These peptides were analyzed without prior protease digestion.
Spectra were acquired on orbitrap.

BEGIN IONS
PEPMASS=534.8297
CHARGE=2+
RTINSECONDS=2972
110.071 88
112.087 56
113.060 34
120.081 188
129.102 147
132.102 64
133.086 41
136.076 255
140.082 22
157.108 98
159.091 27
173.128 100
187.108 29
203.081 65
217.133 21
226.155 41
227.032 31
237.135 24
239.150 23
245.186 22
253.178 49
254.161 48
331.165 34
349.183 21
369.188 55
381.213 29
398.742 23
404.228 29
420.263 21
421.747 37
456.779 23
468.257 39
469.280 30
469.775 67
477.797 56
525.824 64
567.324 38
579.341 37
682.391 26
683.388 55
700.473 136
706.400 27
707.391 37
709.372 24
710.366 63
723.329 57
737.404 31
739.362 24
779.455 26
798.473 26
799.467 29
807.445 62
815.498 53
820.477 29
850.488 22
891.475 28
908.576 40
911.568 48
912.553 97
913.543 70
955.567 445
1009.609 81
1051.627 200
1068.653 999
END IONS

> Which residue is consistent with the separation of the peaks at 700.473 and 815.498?
Measured gap 115.025 versus residue mass 115.027: a match to aspartate (D).

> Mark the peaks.
132.102 [y1 +L], 245.186 [y2 +L], 700.473 [y6], 815.498 [y7 +D], 912.553 [y8 +P], 456.779 [y8++], 254.161 [b2 +RP], 369.188 [b3 +D], 468.257 [b4 +V], 567.324 [b5 +V], 469.280 [b8++ +RTL], 798.473 [y7-NH3], 237.135 [b2-NH3], 706.400 [b6-NH3], 807.445 [b7-NH3], 404.228 [b7-NH3++], 525.824 [parent-H2O++], 1068.653 [parent], 112.087 [imm R-NH3]

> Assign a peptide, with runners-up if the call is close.
1. RPDVVRTLL, almost certain

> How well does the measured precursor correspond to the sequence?
The theoretical m/z is 534.8298, which gives an error of -0.3 ppm.

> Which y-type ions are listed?
y1, y2, y6, y7 and y8.

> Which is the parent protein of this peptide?
Arylsulfatase I (ARSI, Q5FYB1), residues 481 to 489.

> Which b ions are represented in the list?
b2, b3, b4, b5 and b8.